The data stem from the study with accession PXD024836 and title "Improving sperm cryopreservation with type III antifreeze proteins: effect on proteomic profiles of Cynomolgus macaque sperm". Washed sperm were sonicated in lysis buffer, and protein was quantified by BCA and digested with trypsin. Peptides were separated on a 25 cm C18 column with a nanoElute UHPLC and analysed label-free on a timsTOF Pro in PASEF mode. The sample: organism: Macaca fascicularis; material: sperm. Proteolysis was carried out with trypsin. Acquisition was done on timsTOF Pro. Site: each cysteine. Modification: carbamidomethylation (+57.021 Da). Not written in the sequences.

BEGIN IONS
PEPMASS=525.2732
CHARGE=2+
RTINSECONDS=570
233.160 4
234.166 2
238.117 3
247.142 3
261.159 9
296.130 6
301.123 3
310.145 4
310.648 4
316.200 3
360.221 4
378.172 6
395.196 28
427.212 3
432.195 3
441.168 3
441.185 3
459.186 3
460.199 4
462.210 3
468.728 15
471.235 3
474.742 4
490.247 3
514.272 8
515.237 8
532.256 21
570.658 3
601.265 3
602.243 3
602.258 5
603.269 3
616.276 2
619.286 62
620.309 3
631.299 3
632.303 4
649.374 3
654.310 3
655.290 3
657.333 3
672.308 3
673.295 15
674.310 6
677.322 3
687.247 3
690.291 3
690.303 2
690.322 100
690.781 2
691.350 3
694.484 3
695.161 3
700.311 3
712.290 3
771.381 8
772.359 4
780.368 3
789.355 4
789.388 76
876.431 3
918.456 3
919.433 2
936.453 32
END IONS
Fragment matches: 395.20 is y3 +YGR, 532.26 is y4 +H, 619.29 is y5 +S, 310.15 is y5++, 690.32 is y6 +A, 789.39 is y7 +V, 936.45 is y8 +F, 468.73 is y8++, 261.16 is b2 +IF, 360.22 is b3 +V, 378.17 is y3-NH3, 602.26 is y5-NH3, 672.31 is y6-H2O, 673.30 is y6-NH3, 771.38 is y7-H2O, 772.36 is y7-NH3, 918.46 is y8-H2O, 919.43 is y8-NH3, 233.16 is a2, 247.14 is int FV, 296.13 is int ASH, 301.12 is int HY
Candidate: IFVASHYGR - confident, 99%
Modifications: none; Molecular formula: C49H72N14O12; Calculated monoisotopic mass: 1048.5454 Da; Share of listed intensity explained: 75%; Bond coverage: 6 of 8; Neutral mass: 1048.532 Da; Order not shown by the fragments: Y7-R9